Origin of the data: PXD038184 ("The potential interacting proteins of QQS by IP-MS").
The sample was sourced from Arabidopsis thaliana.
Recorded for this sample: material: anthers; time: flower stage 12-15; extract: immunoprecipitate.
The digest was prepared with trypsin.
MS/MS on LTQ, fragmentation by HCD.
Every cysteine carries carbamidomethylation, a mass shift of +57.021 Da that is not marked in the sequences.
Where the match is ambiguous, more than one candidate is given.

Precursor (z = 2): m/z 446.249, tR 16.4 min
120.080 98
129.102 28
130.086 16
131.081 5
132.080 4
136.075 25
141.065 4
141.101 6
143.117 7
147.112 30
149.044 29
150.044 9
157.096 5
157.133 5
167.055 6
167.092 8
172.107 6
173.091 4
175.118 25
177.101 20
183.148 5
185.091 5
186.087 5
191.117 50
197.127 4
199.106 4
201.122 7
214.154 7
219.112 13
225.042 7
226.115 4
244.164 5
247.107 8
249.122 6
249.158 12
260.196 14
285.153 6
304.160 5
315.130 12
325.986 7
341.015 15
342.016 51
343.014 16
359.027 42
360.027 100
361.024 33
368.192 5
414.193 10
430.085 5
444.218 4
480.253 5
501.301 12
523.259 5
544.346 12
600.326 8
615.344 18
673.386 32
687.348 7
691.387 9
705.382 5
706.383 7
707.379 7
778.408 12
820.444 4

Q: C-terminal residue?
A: K, that is, lysine.

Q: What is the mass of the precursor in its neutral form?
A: 890.483 Da, i.e. (m/z − 1.00728) × 2.

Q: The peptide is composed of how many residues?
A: 8 residues long.

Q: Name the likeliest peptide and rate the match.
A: AFENAVIK [very strong]

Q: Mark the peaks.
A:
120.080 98 Imm-F
129.102 28 y1-H2O
130.086 16 y1-NH3
131.081 5 ?
132.080 4 ?
136.075 25 ?
141.065 4 ?
141.101 6 ?
143.117 7 ?
147.112 30 y1
149.044 29 ?
150.044 9 ?
157.096 5 ?
157.133 5 ?
167.055 6 ?
167.092 8 ?
172.107 6 ?
173.091 4 ?
175.118 25 ?
177.101 20 ?
183.148 5 ?
185.091 5 ?
186.087 5 ?
191.117 50 a2
197.127 4 ?
199.106 4 ?
201.122 7 ?
214.154 7 ?
219.112 13 b2
225.042 7 ?
226.115 4 ?
244.164 5 ?
247.107 8 ?
249.122 6 ?
249.158 12 ?
260.196 14 y2
285.153 6 int. NAV
304.160 5 ?
315.130 12 int. ENA
325.986 7 ?
341.015 15 ?
342.016 51 ?
343.014 16 ?
359.027 42 ?
360.027 100 ?
361.024 33 ?
368.192 5 ?
414.193 10 int. ENAV
430.085 5 ?
444.218 4 ?
480.253 5 ?
501.301 12 ?
523.259 5 ?
544.346 12 y5
600.326 8 ?
615.344 18 ?
673.386 32 y6
687.348 7 ?
691.387 9 ?
705.382 5 ?
706.383 7 ?
707.379 7 ?
778.408 12 ?
820.444 4 y7

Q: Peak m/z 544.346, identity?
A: m/z 544.346: y5, the last 5 residues (NAVIK), charge 1+.

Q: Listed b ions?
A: b2.

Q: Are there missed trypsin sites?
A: None were missed.